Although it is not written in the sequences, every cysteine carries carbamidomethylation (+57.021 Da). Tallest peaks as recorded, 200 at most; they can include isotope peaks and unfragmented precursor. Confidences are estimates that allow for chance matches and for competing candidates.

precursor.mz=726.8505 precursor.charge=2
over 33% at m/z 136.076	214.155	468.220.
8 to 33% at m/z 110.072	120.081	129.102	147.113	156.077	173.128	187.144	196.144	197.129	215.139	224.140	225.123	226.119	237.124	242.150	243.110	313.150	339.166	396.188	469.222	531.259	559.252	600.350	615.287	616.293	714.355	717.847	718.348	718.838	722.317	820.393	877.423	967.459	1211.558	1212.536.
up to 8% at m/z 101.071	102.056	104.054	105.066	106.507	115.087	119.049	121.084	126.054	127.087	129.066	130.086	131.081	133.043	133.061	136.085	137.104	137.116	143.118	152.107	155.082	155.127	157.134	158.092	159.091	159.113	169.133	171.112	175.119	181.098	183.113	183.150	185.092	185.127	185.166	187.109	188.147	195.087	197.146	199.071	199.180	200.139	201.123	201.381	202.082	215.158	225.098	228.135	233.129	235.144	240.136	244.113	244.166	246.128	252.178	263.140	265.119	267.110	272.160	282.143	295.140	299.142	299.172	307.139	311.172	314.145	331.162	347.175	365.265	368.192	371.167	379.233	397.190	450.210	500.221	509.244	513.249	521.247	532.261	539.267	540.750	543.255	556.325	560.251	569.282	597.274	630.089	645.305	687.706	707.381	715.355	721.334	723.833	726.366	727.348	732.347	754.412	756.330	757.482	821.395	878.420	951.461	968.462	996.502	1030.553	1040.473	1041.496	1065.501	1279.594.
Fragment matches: y1 156.08, y2 243.11, y3 314.15, y4 371.17, y5 468.22, y6 615.29, y7 714.36, y8 877.42, y9 1040.47, y12 1211.56, b2 242.15, b3 299.17, y2-H2O 225.10, y5-H2O 450.21, y6-H2O 597.27, b2-H2O 224.14, b2-NH3 225.12, b3-NH3 282.14, b4-NH3 339.17, b5-NH3 396.19, b6-NH3 559.25, b7-H2O 721.33, b7-NH3 722.32, b8-H2O 820.39, b9-H2O 967.46, b10-NH3 1065.50, b13-H2O 1279.59, a1 101.07, a2 214.16, precursor-H2O++ 717.85, int(PG-CO) 127.09, int(GA) 129.07, int(LG-CO) 143.12, int(PG) 155.08, int(LG) 171.11, int(PGA) 226.12, int(LGG) 228.14, int(YV-CO) 235.14, int(YV) 263.14, int(PGAS) 313.15, H immonium 110.07, F immonium 120.08, Y immonium 136.08, F immonium 13C 121.08, a2 13C 215.16, y2 13C 244.11, b5-NH3 13C 397.19, y5 13C 469.22, b6-NH3 13C 560.25, y6 13C 616.29, y7 13C 715.36, precursor-H2O++ 13C 718.35, b8-H2O 13C 821.40, y8 13C 878.42, b9-H2O 13C 968.46
What it could be: {"QLGGGYYVFPGASH": "99%"}
Modified residues: none; Formula: C68H93N17O19; Precursor error: +2.1 ppm; Share of listed intensity explained: 63%; Backbone bonds with an ion: 11 of 13; From protein: Deoxynucleoside triphosphate triphosphohydrolase SAMHD1 (SAMHD1, Q9Y3Z3); Protein positions: 149-162; Taxon: Homo sapiens; Precursor neutral mass: 1451.686 Da

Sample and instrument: Origin (species): Homo sapiens. Sample conditions: material: formalin-fixed paraffin-embedded tumor tissue; clinical group: diffuse large B-cell lymphoma; mixed: patient tumor and super-SILAC cell line standard; extract: tryptic peptides, strong anion exchange fractionation. Tandem mass spectra were obtained by HCD.